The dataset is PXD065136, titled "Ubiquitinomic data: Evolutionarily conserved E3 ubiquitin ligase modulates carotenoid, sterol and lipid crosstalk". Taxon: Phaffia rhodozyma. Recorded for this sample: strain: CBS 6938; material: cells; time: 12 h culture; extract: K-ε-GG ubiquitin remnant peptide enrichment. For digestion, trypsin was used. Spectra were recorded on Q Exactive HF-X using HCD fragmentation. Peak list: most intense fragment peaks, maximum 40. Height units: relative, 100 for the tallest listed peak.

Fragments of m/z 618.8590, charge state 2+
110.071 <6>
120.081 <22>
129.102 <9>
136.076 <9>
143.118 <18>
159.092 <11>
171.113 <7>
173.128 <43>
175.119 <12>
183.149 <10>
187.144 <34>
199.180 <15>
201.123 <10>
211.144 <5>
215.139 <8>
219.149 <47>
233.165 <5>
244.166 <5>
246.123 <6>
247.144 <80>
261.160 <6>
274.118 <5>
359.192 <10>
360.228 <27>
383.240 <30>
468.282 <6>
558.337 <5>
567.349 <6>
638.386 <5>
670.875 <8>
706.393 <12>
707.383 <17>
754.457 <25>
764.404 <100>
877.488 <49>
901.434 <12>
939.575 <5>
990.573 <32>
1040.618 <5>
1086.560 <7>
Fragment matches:
m/z 175.119: y1 +R
m/z 707.383: y6
m/z 764.404: y7 +G
m/z 877.488: y8 +I
m/z 990.573: y9 +L
m/z 247.144: b2 +VF
m/z 360.228: b3 +L
m/z 219.149: a2
m/z 143.118: internal-IG-28
m/z 171.113: internal-IG
m/z 233.165: internal-FL-28
m/z 261.160: internal-FL
m/z 120.081: Imm-F
m/z 136.076: Imm-Y
Best candidate: VFLIGGAQIYR, probability 99%
Formula: C59H93N15O14
Calculated mass: 1235.7026 Da
Intensity explained: 59%
Bonds covered: 5 of 10
Order not shown by the fragments: V1-F2, G6-Y10